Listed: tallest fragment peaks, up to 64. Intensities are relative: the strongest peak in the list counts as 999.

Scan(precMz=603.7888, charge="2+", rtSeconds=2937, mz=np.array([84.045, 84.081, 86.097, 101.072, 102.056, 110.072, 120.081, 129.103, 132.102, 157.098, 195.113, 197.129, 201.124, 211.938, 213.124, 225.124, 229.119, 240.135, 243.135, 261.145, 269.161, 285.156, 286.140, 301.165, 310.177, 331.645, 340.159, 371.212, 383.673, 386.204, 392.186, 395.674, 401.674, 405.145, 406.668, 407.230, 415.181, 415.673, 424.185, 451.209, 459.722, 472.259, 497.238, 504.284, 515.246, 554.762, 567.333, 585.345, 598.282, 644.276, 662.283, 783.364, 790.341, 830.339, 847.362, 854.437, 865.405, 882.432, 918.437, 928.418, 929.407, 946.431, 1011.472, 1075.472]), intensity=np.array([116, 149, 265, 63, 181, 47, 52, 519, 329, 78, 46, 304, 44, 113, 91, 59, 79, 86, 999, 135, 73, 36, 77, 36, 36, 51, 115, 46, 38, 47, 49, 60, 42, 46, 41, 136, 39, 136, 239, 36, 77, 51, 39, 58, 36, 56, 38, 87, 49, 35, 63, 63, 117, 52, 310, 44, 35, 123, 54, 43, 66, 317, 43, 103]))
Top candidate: KEQEM[+15.9949]QGVEL - very strong
Mods: oxidation on M5; Elemental formula: C49H83N13O20S; Theoretical neutral mass: 1205.5598 Da; Precursor error: +2.7 ppm; Backbone bonds with an ion: 7 of 9; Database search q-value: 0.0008; Taxon: Homo sapiens; Observed mass: 1205.563 Da
Identified fragments:
mz,ion
243.135,y2-H2O
129.103,internal GV-CO
132.102,y1
946.431,b8
847.362,b7
86.097,Imm-L/I
424.185,b7++
102.056,Imm-E
84.081,Imm-K-NH3
415.673,b7-NH3++
261.145,y2
882.432,b8-CH4SO
790.341,b6
84.045,Imm-E-H2O
1075.472,b9
240.135,b2-H2O
229.119,internal VE
157.098,internal GV
286.140,internal GVE
929.407,b8-NH3
662.283,b5
101.072,Imm-Q
783.364,b7-CH4SO
395.674,b6++
918.437,a8
830.339,b7-NH3
331.645,b5++
598.282,b5-CH4SO
386.204,b3
405.145,internal QEM[+15.9949]
201.124,internal VE-CO
928.418,b8-H2O
1011.472,b9-CH4SO
415.181,b7-H2O++
497.238,b4-H2O
515.246,b4
285.156,internal QGV
644.276,b5-H2O

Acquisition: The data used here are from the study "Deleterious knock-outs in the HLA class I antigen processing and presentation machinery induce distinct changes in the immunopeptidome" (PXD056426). Organism: Homo sapiens. Sample details: strain: HAP1; material: cultured cells; extract: HLA class I immunopeptides (W6/32 immunoprecipitation). Measurement was carried out with no protease digestion. Run on Q Exactive HF, fragmented with HCD.